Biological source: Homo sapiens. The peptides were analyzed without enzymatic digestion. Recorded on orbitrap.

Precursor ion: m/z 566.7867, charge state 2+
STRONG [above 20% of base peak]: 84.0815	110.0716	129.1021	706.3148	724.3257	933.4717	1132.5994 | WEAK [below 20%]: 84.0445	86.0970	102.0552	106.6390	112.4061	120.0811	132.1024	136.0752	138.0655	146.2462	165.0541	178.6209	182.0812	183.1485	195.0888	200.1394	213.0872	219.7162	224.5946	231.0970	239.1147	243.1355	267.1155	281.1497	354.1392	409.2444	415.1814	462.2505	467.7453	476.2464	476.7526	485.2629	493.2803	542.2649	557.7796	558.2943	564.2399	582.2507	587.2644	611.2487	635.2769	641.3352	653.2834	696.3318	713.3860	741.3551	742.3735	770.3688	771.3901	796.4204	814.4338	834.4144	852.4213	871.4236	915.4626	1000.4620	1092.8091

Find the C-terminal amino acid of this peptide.
Y (tyrosine).

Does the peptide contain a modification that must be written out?
None to report.

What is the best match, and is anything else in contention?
{"HTDIDAAKVY": 0.99}

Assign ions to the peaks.
84.0815 = Imm-K-NH3, 86.0970 = Imm-L/I, 110.0716 = Imm-H, 136.0752 = Imm-Y, 182.0812 = y1, 200.1394 = AK internal, 239.1147 = b2, 281.1497 = y2, 354.1392 = b3, 409.2444 = y3, 415.1814 = DIDA internal, 476.2464 = b9^2+, 557.7796 = p-H2O^2+, 564.2399 = b5-H2O, 582.2507 = b5, 635.2769 = b6-H2O, 653.2834 = b6, 696.3318 = a7, 706.3148 = b7-H2O, 724.3257 = b7, 834.4144 = b8-H2O, 852.4213 = b8, 933.4717 = b9-H2O

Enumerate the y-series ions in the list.
y1, y2 and y3.

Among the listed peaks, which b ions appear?
b2, b3, b5, b6, b7, b8 and b9.